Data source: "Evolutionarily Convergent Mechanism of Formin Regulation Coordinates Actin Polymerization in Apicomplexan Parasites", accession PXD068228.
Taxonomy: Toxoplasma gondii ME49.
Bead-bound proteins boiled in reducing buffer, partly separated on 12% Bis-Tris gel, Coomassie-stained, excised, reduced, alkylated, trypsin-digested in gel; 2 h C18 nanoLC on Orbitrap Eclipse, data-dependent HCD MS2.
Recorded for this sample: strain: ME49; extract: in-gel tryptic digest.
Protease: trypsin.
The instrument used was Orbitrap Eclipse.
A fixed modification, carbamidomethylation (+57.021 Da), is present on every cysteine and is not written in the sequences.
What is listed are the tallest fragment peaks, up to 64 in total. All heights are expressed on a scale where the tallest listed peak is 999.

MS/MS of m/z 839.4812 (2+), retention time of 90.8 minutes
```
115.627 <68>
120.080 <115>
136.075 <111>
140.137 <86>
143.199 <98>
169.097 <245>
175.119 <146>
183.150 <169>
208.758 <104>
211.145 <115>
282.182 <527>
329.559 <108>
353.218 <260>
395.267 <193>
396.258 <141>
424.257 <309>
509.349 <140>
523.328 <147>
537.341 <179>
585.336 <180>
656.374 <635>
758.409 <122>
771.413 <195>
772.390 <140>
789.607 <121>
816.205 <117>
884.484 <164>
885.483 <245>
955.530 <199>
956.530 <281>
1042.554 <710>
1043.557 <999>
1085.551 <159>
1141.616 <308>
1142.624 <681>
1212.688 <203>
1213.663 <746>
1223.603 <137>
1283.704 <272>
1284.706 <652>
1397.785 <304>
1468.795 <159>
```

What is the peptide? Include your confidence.
LPALAAVSAIDAPAELR
Match confidence: confident

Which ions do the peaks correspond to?
m/z 175.119: y1
m/z 585.336: y5
m/z 656.374: y6
m/z 884.484: y8
m/z 955.530: y9
m/z 1042.554: y10
m/z 1141.616: y11
m/z 1283.704: y13
m/z 211.145: b2
m/z 282.182: b3
m/z 395.267: b4
m/z 537.341: b6
m/z 183.150: a2
m/z 509.349: a6
m/z 353.218: internal-PALA
m/z 424.257: internal-PALAA
m/z 523.328: internal-PALAAV

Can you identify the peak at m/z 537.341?
At m/z 537.341: b6, corresponding to the first 6 residues (LPALAA), charge 1+.

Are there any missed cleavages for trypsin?
No.

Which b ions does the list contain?
b2, b3, b4 and b6.

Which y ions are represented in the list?
y1, y5, y6, y8, y9, y10, y11 and y13.